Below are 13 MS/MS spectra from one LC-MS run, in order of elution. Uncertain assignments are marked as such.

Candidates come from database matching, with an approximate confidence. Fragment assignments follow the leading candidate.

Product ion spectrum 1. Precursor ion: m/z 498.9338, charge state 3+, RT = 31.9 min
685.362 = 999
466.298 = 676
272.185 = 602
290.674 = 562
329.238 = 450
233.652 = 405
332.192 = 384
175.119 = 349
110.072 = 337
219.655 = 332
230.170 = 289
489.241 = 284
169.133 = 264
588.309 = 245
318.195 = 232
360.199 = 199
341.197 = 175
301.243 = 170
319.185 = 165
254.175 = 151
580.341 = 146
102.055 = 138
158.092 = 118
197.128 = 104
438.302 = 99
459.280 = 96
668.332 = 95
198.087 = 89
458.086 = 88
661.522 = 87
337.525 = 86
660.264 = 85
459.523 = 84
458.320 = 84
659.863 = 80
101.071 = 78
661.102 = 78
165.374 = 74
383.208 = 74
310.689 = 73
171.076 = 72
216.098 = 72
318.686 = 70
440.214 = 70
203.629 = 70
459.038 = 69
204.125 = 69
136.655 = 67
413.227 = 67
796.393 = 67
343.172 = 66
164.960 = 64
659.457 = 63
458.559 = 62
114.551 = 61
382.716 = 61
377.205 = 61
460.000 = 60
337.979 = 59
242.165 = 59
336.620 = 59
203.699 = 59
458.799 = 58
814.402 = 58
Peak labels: Imm-E 102.055, Imm-H 110.072, y1-NH3 158.092, internal PV-CO 169.133, y1 175.119, internal PV 197.128, internal NT-H2O 198.087, internal NT 216.098, cleaved tag 230.170, b2(2+) 233.652, b3(2+) 290.674, a1 301.243, b1 329.238, b4-H2O(2+) 332.192, b4(2+) 341.197, y3-NH3 343.172, y3 360.199, a2 438.302, internal PVEN 440.214, b2 466.298, y4 489.241, b3 580.341, y5 588.309, y6-NH3 668.332, y6 685.362, y7-H2O 796.393, y7 814.402
Suggested sequence: [+229.1629]-VHNTEPVENAR - confident
Precursor mass error: +0.4 ppm; Share of listed intensity explained: 65%; Precursor neutral mass: 1493.780 Da; Residues whose order the peaks leave open: N9-A10

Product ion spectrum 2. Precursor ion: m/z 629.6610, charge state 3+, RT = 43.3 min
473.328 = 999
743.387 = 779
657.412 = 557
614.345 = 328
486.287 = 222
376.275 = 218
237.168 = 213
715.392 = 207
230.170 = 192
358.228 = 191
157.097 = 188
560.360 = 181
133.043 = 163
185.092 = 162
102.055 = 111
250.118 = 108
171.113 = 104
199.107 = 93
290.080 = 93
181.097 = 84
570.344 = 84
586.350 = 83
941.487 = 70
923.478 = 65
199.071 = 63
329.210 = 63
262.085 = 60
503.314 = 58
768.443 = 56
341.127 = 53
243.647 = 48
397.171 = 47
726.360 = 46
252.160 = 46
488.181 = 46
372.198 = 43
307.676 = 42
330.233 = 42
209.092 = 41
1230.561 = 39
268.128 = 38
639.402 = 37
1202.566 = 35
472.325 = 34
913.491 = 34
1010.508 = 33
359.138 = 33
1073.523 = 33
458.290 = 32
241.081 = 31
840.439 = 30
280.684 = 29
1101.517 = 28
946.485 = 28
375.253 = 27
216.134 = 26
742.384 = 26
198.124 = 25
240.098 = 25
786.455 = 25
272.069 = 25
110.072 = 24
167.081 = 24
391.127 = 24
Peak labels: Imm-E 102.055, Imm-C(cam) 133.043, internal PS-CO 157.097, internal PS-H2O 167.081, internal PT-CO 171.113, internal PT-H2O 181.097, internal PS 185.092, internal PT 199.107, cleaved tag 230.170, y2(2+) 237.168, internal TC[+57.0215] 262.085, internal C[+57.0215]E-H2O 272.069, y3(2+) 280.684, internal C[+57.0215]E 290.080, y4(2+) 329.210, a1 330.233, internal PTC[+57.0215]-H2O 341.127, b1 358.228, internal PTC[+57.0215] 359.138, y1 376.275, internal TC[+57.0215]E 391.127, a2 458.290, y2 473.328, b2 486.287, internal EPTC[+57.0215] 488.181, y3 560.360, a3 586.350, b3 614.345, y4-H2O 639.402, y4 657.412, a4 715.392, b4-NH3 726.360, b4 743.387, y5-H2O 768.443, y5 786.455, b5 840.439, a6 913.491, b6-H2O 923.478, b6 941.487, y6 946.485, a7 1073.523, b7 1101.517, a8 1202.566, b8 1230.561
Suggested sequence: [+229.1629]-QQQEPTC[+57.0215]EPSPK[+229.1629] - confident
Precursor mass error: +0.1 ppm; Share of listed intensity explained: 88%; Precursor neutral mass: 1885.961 Da; Residues whose order the peaks leave open: none

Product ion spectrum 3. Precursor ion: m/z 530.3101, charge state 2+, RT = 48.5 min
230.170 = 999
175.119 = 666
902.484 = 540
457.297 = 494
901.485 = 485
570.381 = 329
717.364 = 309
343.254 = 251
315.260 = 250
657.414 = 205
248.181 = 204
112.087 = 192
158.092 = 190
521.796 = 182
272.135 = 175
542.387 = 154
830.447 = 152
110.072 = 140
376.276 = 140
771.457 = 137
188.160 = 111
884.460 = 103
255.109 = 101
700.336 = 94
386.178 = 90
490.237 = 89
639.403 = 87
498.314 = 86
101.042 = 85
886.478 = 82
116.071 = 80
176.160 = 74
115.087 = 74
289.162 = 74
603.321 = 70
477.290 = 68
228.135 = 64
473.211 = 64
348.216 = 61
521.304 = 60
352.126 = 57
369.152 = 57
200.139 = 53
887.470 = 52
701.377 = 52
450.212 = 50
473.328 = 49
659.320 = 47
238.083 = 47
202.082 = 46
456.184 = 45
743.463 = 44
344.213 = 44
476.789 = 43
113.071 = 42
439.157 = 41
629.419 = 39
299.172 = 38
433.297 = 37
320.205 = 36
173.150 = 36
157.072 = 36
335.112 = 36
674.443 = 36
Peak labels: Imm-R-NH3 112.087, y1-NH3 158.092, y1 175.119, internal NL-CO 200.139, internal SN 202.082, internal NL 228.135, cleaved tag 230.170, y2-NH3 272.135, y2 289.162, a1 315.260, b1 343.254, y3-NH3 386.178, b2 457.297, y4-NH3 473.211, y4 490.237, parent-H2O(2+) 521.304, parent-NH3(2+) 521.796, a3 542.387, b3 570.381, y5 603.321, a4 629.419, b4-H2O 639.403, b4 657.414, y6-NH3 700.336, y6 717.364, a5 743.463, b5 771.457
Suggested sequence: [+229.1629]-INLSNNR - probable; [+229.1629]-LNLSNNR - unlikely
These differ only by I and L, which have the same mass.
Precursor mass error: +2.0 ppm; Share of listed intensity explained: 61%; Precursor neutral mass: 1058.606 Da; Residues whose order the peaks leave open: none

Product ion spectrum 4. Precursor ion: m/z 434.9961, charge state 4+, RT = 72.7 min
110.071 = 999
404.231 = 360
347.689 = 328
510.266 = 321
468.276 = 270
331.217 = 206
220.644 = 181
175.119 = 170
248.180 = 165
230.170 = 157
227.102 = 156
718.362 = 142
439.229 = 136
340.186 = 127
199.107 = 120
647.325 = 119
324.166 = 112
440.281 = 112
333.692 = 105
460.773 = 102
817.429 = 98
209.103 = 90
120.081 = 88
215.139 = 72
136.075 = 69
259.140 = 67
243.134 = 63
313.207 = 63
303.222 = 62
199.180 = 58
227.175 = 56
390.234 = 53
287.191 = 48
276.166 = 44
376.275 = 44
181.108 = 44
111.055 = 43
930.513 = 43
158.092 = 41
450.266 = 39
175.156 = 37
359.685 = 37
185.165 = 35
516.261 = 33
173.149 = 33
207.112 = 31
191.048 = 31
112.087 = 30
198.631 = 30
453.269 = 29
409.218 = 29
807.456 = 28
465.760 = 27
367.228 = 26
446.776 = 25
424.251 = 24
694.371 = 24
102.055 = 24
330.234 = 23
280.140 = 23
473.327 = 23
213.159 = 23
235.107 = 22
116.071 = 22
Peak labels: Imm-E 102.055, Imm-H 110.071, Imm-R-NH3 112.087, Imm-Y 136.075, y1-NH3 158.092, y1 175.119, internal AH-CO 181.108, internal LV-CO 185.165, internal PE-CO 199.107, internal LL-CO 199.180, internal AY-CO 207.112, internal AH 209.103, internal LV 213.159, internal EL-CO 215.139, internal PE 227.102, internal LL 227.175, cleaved tag 230.170, internal AY 235.107, internal EL 243.134, y2-NH3 259.140, y2 276.166, internal AHA 280.140, a1 303.222, y5(2+) 324.166, b1 331.217, internal PEL 340.186, b4(2+) 347.689, y6(2+) 359.685, b5(2+) 404.231, y7(2+) 409.218, y3 439.229, a2 440.281, b2-H2O 450.266, internal PELL 453.269, b6(2+) 460.773, y8(2+) 465.760, b2 468.276, y4 510.266, y5 647.325, b4 694.371, y6 718.362, b5 807.456, y7 817.429, y8 930.513
Suggested sequence: [+229.1629]-THPELLVAHAYTR - confident
Precursor mass error: -1.1 ppm; Share of listed intensity explained: 82%; Precursor neutral mass: 1735.955 Da; Residues whose order the peaks leave open: P3-E4

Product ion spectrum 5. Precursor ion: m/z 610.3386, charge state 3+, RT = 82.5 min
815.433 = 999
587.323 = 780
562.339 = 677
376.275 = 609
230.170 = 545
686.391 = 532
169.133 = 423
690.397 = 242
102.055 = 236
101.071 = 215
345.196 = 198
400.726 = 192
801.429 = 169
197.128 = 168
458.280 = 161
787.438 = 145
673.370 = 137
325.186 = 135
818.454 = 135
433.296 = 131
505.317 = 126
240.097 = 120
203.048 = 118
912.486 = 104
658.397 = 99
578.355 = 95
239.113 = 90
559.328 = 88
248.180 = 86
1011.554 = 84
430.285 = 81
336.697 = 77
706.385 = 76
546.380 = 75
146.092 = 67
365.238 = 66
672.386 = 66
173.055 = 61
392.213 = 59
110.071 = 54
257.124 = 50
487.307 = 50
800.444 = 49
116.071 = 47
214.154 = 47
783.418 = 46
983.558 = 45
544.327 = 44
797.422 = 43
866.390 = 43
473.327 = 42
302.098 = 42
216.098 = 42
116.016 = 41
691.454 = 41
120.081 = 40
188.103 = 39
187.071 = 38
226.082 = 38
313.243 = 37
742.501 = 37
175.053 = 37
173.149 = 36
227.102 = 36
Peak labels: Imm-Q 101.071, Imm-E 102.055, internal PV-CO 169.133, internal GE 187.071, internal PV 197.128, internal EP 227.102, cleaved tag 230.170, internal QQ 257.124, internal PVQ 325.186, y4-H2O(2+) 336.697, b1 345.196, y1 376.275, y5-H2O(2+) 400.726, a2 430.285, b2 458.280, y2-H2O 487.307, y2 505.317, y3-H2O 544.327, a3 559.328, y3 562.339, b3 587.323, a4 658.397, y4-H2O 672.386, y4-NH3 673.370, b4 686.391, y4 690.397, a5 787.438, b5-H2O 797.422, y5-H2O 800.444, y5-NH3 801.429, b5 815.433, y5 818.454, b6 912.486, a7 983.558, b7 1011.554
Suggested sequence: [+229.1629]-DIEVEPVQQGEK[+229.1629] - confident
Precursor mass error: -2.4 ppm; Share of listed intensity explained: 82%; Precursor neutral mass: 1827.994 Da; Residues whose order the peaks leave open: none

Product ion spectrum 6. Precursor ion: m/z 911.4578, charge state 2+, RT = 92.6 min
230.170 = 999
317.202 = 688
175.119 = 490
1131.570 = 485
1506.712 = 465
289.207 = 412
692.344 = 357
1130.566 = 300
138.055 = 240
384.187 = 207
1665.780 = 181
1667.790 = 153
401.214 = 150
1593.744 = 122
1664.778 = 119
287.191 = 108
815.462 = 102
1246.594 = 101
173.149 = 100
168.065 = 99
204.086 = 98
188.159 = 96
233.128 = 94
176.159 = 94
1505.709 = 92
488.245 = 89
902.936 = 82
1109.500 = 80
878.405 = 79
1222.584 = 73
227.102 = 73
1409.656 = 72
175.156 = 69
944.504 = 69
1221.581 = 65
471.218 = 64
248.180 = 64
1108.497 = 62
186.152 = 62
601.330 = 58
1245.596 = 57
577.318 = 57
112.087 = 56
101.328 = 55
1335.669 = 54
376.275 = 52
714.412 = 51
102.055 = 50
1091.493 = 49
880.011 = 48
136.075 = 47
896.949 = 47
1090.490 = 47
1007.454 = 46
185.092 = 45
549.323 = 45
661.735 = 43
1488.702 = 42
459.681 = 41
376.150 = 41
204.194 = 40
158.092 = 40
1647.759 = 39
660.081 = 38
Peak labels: Imm-E 102.055, Imm-R-NH3 112.087, Imm-Y 136.075, y1-NH3 158.092, y1 175.119, internal SP 185.092, internal PE 227.102, cleaved tag 230.170, a1 289.207, b1 317.202, internal PYD 376.150, y3-NH3 384.187, y3 401.214, y4-NH3 471.218, y4 488.245, a3 549.323, b3 577.318, y5 601.330, b4 692.344, y6 714.412, y7 815.462, b6 878.405, parent-NH3(2+) 902.936, y8 944.504, b7 1007.454, b8-H2O 1090.490, b8-H2O iso1 1091.493, b8 1108.497, b8 iso1 1109.500, y10 1130.566, b9 1221.581, b9 iso1 1222.584, y11 1245.596, y13 1505.709
Suggested sequence: [+229.1629]-SPYDGEETLLSPER - confident
Precursor mass error: +0.8 ppm; Share of listed intensity explained: 61%; Precursor neutral mass: 1820.901 Da; Residues whose order the peaks leave open: P2-Y3, G5-E6, P12-E13

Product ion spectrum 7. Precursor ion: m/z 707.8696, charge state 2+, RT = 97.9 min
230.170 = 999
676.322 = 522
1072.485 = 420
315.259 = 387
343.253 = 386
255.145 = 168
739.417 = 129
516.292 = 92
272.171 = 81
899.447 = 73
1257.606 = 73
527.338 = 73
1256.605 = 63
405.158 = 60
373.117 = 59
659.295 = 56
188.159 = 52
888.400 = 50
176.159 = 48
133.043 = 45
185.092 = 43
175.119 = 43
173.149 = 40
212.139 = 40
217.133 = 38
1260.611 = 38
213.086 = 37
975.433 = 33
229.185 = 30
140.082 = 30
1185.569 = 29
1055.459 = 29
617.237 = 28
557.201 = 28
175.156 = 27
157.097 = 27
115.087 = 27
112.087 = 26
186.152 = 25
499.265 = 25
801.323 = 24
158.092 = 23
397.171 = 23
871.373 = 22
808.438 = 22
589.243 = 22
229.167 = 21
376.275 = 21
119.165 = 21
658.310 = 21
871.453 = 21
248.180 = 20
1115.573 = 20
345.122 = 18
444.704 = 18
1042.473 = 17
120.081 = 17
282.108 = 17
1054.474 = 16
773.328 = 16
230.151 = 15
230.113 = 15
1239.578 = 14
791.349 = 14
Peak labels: Imm-R-NH3 112.087, Imm-F 120.081, Imm-C(cam) 133.043, internal PS-CO 157.097, y1-NH3 158.092, y1 175.119, internal PS 185.092, internal PD 213.086, cleaved tag 230.170, y2-NH3 255.145, y2 272.171, a1 315.259, b1 343.253, internal PDC[+57.0215] 373.117, internal PSPD 397.171, internal C[+57.0215]PF 405.158, y7(2+) 444.704, y4-NH3 499.265, y4 516.292, b3 527.338, internal PSPDC[+57.0215] 557.201, internal PDC[+57.0215]PF 617.237, y5-NH3 659.295, y5 676.322, b5 739.417, y6 791.349, y7-NH3 871.373, a6 871.453, y7 888.400, b6 899.447, y8 975.433, y9-H2O 1054.474, y9-NH3 1055.459, y9 1072.485
Suggested sequence: [+229.1629]-LPSPDC[+57.0215]PFPR - confident
Precursor mass error: -2.2 ppm; Share of listed intensity explained: 82%; Precursor neutral mass: 1413.725 Da; Residues whose order the peaks leave open: P7-F8

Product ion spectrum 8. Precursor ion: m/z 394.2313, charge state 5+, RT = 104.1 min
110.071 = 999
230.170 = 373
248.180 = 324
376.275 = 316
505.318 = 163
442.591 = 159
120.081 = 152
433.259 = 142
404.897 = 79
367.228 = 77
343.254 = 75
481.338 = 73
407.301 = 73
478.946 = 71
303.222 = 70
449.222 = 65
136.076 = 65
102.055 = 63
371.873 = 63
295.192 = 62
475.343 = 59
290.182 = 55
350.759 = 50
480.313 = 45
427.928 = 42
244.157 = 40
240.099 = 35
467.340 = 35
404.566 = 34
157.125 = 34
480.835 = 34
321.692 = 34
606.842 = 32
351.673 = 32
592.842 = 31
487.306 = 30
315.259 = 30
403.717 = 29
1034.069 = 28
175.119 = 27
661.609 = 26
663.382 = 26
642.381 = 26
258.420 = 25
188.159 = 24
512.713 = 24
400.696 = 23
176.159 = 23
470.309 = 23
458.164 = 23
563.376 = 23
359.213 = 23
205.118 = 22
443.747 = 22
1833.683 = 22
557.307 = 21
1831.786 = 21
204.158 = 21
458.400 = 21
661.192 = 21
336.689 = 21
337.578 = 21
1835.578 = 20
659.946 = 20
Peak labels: Imm-E 102.055, Imm-H 110.071, cleaved tag 230.170, y2-H2O(2+) 244.157, y3(2+) 321.692, y1 376.275, y9(3+) 442.591, y2-H2O 487.306, y2 505.318, y3 642.381, y9(2+) 663.382
Suggested sequence: [+229.1629]-VTDPQLEVTLHEK[+229.1629] - possible
Precursor neutral mass: 1966.120 Da

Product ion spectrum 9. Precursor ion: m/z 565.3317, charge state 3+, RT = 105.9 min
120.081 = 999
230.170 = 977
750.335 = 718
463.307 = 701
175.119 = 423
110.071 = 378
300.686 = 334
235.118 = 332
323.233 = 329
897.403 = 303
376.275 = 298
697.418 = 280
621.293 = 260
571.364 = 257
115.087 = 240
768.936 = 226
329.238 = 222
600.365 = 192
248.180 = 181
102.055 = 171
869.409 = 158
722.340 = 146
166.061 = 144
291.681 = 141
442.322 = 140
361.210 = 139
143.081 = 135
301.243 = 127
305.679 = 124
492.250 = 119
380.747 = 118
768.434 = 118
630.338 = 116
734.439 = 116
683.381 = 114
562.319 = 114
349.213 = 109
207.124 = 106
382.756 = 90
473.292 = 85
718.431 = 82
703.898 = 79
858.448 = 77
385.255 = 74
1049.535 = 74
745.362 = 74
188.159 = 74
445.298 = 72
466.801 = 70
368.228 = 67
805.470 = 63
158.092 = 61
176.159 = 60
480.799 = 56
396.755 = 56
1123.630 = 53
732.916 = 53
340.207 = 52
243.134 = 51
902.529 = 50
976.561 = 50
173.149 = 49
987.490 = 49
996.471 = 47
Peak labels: Imm-E 102.055, Imm-F 120.081, y1-NH3 158.092, y1 175.119, cleaved tag 230.170, a1 301.243, y3(2+) 323.233, b1 329.238, y4(2+) 380.747, b2 442.322, y7(2+) 562.319, b3 571.364, y9(2+) 683.381, b8(2+) 703.898, b4 718.431, b5 805.470, y6 976.561, b7 1049.535, y7 1123.630
Suggested sequence: [+229.1629]-VIEFSEDK[+229.1629]IR - confident
Precursor mass error: -4.9 ppm; Share of listed intensity explained: 38%; Precursor neutral mass: 1692.973 Da; Residues whose order the peaks leave open: none
Likely co-fragmented peptide: [+229.1629]-MMEEFVPHSK[+229.1629] (3+), giving y1 376.275, y2 463.307, b2 492.250, y3 600.365, b3 621.293, y4 697.418, b4 750.335, b5 897.403, b6 996.471

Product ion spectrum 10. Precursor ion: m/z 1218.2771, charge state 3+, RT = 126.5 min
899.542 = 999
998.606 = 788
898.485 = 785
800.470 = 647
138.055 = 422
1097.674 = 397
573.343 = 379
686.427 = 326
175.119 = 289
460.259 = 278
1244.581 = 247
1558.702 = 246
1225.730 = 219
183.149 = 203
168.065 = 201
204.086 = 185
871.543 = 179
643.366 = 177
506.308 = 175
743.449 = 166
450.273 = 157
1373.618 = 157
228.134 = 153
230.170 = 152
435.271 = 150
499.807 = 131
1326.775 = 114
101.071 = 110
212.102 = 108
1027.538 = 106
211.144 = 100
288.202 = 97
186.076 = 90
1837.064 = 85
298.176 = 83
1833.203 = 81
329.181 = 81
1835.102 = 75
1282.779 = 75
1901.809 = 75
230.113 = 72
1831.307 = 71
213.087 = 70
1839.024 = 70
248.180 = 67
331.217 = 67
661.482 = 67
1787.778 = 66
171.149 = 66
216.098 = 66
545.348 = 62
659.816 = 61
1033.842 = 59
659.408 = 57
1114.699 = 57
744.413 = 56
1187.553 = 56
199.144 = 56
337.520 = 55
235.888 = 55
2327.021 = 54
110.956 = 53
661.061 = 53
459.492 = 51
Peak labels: Imm-Q 101.071, internal VV-CO 171.149, y1 175.119, internal PI-CO 183.149, internal VV 199.144, internal PI 211.144, internal QT-H2O 212.102, internal SQ 216.098, internal VQ 228.134, internal QT 230.113, cleaved tag 230.170, y2 288.202, internal PIS 298.176, internal VQT 329.181, b1 331.217, y3 435.271, b2 460.259, y4 506.308, a3 545.348, b3 573.343, y5 643.366, b4 686.427, b5 743.449, y6 744.413, b6 800.470, a7 871.543, y8 898.485, b7 899.542, b8 998.606, y9 1027.538, b9 1097.674, y10 1187.553, b10 1225.730, y11 1244.581, b11 1326.775, y12 1373.618, y14 1558.702, y17 1787.778, y18 1901.809
Suggested sequence: [+229.1629]-TEIIGGVVVQTPISQNGGDGQEGC[+57.0215]EPGTHAFLR - confident
Precursor mass error: -1.6 ppm; Share of listed intensity explained: 78%; Precursor neutral mass: 3651.809 Da; Residues whose order the peaks leave open: P12-Q15, G17-D19, G20-Q21, P26-G27

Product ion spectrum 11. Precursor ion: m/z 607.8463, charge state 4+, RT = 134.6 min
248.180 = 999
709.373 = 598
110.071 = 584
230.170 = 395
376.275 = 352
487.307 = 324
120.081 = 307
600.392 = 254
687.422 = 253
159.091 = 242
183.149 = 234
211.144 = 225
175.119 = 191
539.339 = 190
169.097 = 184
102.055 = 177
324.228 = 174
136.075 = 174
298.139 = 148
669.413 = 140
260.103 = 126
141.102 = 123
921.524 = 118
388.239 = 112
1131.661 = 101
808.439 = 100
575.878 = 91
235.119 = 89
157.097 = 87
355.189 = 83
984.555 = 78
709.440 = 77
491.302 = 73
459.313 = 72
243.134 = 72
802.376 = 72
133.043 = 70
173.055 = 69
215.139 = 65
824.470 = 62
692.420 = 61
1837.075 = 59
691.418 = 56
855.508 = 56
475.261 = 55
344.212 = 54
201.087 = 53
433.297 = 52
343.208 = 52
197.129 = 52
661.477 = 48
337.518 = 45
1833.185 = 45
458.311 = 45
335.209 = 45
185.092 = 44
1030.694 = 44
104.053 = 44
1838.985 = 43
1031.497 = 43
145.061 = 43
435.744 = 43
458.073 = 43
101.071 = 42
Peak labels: Imm-Q 101.071, Imm-E 102.055, Imm-H 110.071, y1 175.119, cleaved tag 230.170, internal PAE 298.139, internal PIL 324.228, y6(2+) 355.189, b2 388.239, a3 459.313, y4 475.261, b3 487.307, b4 600.392, b5-H2O 669.413, b5 687.422, y6 709.373, y7 808.439, b7 855.508, y8 921.524, b8 984.555, y10 1131.661
Suggested sequence: [+229.1629]-GTVISPAELEAPILVPHTAQR - confident
Precursor mass error: -5.2 ppm; Share of listed intensity explained: 45%; Precursor neutral mass: 2427.356 Da; Residues whose order the peaks leave open: G1-T2, P6-A7, L9-A11, P12-I13, P16-H17, T18-Q20

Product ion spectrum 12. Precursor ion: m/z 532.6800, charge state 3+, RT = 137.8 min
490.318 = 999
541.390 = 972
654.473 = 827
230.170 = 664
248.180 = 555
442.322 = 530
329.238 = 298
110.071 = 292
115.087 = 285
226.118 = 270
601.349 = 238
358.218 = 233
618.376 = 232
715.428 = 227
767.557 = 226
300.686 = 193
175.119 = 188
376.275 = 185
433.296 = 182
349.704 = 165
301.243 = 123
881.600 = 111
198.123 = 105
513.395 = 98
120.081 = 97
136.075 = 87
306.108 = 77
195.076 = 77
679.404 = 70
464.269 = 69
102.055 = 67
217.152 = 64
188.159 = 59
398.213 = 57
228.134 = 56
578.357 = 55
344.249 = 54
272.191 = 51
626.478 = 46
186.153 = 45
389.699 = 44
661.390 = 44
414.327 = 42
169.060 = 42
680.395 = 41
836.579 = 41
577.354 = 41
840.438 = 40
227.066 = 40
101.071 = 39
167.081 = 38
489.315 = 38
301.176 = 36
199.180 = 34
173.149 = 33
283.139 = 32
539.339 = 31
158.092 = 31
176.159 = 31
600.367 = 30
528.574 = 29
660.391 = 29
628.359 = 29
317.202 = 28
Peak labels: Imm-Q 101.071, internal PQ-CO 198.123, y2(2+) 217.152, internal PQ 226.118, internal LN 228.134, cleaved tag 230.170, internal PQG 283.139, y4-NH3(2+) 301.176, a1 301.243, b1 329.238, y5-NH3(2+) 349.704, y5(2+) 358.218, y1 376.275, a2 414.327, y2 433.296, b2 442.322, y3 490.318, a3 513.395, b3 541.390, y4-H2O 600.367, y4-NH3 601.349, y4 618.376, a4 626.478, b4 654.473, y5 715.428, b5 767.557, b6 881.600
Suggested sequence: [+229.1629]-VLVLLNPQGGK[+229.1629] - confident
Precursor mass error: +0.4 ppm; Share of listed intensity explained: 70%; Precursor neutral mass: 1595.018 Da; Residues whose order the peaks leave open: none

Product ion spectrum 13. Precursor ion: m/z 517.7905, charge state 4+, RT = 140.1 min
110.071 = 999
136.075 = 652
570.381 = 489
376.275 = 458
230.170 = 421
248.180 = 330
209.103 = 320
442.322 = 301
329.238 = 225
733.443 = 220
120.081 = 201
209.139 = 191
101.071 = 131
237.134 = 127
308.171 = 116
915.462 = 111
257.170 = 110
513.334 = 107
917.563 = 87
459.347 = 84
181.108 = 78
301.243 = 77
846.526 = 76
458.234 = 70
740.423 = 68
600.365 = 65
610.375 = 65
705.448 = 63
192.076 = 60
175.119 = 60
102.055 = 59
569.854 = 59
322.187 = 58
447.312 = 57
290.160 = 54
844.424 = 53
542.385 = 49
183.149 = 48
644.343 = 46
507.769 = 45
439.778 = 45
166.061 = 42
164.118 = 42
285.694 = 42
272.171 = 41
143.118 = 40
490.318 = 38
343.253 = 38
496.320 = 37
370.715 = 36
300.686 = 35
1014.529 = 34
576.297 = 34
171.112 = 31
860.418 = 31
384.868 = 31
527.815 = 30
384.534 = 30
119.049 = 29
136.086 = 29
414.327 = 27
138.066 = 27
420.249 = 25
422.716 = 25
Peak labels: Imm-Q 101.071, Imm-E 102.055, Imm-F 120.081, Imm-Y 136.075, cleaved tag 230.170, b1 343.253, y1 376.275, y2 447.312, y3 610.375, b4 644.343, y4-H2O 705.448, b6 860.418
Suggested sequence: [+229.1629]-LEGDSEFLQPLYAK[+229.1629] - probable
Precursor mass error: +1.7 ppm; Share of listed intensity explained: 29%; Precursor neutral mass: 2067.133 Da; Residues whose order the peaks leave open: E2-D4, S5-E6, F7-L11

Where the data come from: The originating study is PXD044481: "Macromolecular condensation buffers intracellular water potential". Organism of origin: Mus musculus. Primary mouse lung fibroblasts were adapted for two weeks to different temperatures and medium osmolarities to study proteome and phosphoproteome adaptation to changes in water potential. Ten samples (five conditions in duplicate) were TMT-labelled, pooled and fractionated. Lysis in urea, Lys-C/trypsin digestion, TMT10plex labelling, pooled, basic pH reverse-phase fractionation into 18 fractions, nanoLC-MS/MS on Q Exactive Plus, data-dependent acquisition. Recorded for this sample: material: primary lung fibroblasts; tmt channels: control, hypoosmotic, hyperosmotic, low temperature, high temperature (duplicates) mixed in one run. The peptides result from digestion with trypsin. Fragmentation technique: HCD.